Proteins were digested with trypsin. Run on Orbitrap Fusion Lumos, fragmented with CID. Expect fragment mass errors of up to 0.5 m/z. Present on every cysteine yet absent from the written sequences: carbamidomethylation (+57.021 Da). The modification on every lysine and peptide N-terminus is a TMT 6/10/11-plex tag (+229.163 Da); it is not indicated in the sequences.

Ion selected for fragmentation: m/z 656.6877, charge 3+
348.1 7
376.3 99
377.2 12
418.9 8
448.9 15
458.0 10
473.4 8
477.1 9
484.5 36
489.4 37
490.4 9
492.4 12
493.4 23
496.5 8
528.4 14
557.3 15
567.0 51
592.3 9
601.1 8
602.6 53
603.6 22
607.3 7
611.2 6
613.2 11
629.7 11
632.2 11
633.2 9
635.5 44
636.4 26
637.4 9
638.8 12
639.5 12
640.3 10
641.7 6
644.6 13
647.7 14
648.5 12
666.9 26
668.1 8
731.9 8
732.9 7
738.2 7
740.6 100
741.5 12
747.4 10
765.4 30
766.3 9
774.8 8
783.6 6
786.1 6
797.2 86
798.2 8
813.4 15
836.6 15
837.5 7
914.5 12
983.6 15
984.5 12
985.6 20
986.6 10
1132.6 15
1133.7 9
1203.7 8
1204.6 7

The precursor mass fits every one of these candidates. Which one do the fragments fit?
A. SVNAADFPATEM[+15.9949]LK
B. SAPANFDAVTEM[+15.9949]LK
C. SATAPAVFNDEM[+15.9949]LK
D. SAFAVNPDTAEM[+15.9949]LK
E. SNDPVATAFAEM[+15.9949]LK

Option E. How many b and y ions does each candidate match? 7 for A, 5 for B, 6 for C, 9 for D and 13 for E.

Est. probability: 99%
Explained peaks:
mz,ion
376.3,y_1
377.2,y_1 M+1
418.9,y_5²⁺
448.9,b_7-H2O²⁺
458.0,b_7²⁺
484.5,b_8-H2O²⁺
489.4,y_2
490.4,y_2 M+1
492.4,y_6²⁺
493.4,b_8²⁺
567.0,b_9²⁺
602.6,b_10²⁺
636.4,y_3
637.4,y_3 M+1
666.9,b_11²⁺
740.6,b_12²⁺
747.4,y_4-H2O
765.4,y_4
766.3,y_4 M+1
797.2,b_13²⁺
813.4,b_6
836.6,y_5
837.5,y_5 M+1
914.5,b_7
983.6,y_6
985.6,b_8
986.6,b_8 M+1
1132.6,b_9
1133.7,b_9 M+1
1203.7,b_10
1204.6,b_10 M+1